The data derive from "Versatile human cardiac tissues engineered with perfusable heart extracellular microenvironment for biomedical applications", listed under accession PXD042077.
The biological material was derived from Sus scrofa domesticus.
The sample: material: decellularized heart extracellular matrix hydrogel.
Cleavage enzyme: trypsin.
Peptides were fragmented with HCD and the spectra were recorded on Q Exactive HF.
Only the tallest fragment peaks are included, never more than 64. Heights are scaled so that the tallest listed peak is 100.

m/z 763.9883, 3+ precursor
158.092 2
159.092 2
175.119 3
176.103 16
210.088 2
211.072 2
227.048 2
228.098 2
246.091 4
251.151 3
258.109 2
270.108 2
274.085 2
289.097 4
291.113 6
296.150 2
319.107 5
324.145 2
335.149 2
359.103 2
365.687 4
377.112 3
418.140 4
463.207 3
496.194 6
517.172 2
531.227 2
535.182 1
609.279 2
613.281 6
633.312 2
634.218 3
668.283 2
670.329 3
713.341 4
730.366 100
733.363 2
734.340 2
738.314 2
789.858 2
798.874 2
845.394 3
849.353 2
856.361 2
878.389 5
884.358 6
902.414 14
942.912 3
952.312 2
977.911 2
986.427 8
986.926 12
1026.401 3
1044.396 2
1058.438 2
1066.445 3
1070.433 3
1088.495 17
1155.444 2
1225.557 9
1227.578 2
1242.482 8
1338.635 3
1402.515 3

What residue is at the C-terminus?
Arginine (R)

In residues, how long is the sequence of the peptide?
The peptide has 18 residues.

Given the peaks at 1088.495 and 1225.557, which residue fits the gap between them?
The match is histidine (H): gap 137.062, residue mass 137.059.

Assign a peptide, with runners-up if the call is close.
[Carbamidomethyl]-TC[Carbamidomethyl]SEC[Carbamidomethyl]QELHWGDPGLQC[Carbamidomethyl]R
Estimated confidence: very likely, 85%
Other possibilities: anything else - long shot, 15%

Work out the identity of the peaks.
m/z 158.09: y1-NH3+
m/z 159.09: immonium W
m/z 175.12: y1+
m/z 251.15: int(LH)
m/z 258.11: int(QE)
m/z 270.11: int(GDP)
m/z 289.10: int(C[Carbamidomethyl]Q)
m/z 291.11: a2+
m/z 296.15: int(HW-CO)
m/z 319.11: b2+
m/z 324.15: int(HW)
m/z 335.15: y2+
m/z 359.10: int(C[Carbamidomethyl]SE-H2O)
m/z 365.69: y6++
m/z 377.11: int(C[Carbamidomethyl]SE)
m/z 418.14: int(EC[Carbamidomethyl]Q)
m/z 463.21: y3+
m/z 496.19: int(HWGD)
m/z 517.17: b4-H2O+
m/z 531.23: int(C[Carbamidomethyl]QEL)
m/z 535.18: b4+
m/z 613.28: y10++
m/z 633.31: y5+
m/z 713.34: y6-NH3+
m/z 730.37: y6+
m/z 734.34: y12++
m/z 789.86: y13-NH3++
m/z 845.39: y7+
m/z 878.39: y14++
m/z 902.41: y8+
m/z 942.91: y15++
m/z 952.31: b7+
m/z 977.91: y16-NH3++
m/z 986.43: y16++
m/z 986.93: y16++ iso1
m/z 1066.45: y17++
m/z 1088.50: y9+
m/z 1225.56: y10+
m/z 1338.64: y11+

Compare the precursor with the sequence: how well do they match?
Theory gives m/z 763.9860; the error is then +3.0 ppm.

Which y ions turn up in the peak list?
y1, y2, y3, y5, y6, y7, y8, y9, y10, y11, y12, y14, y15, y16 and y17.

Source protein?
Laminin subunit beta-2 (LAMB2, A0A8D0Q8X1), residues 1212 to 1229 (not unique: other genes encoding it, 17).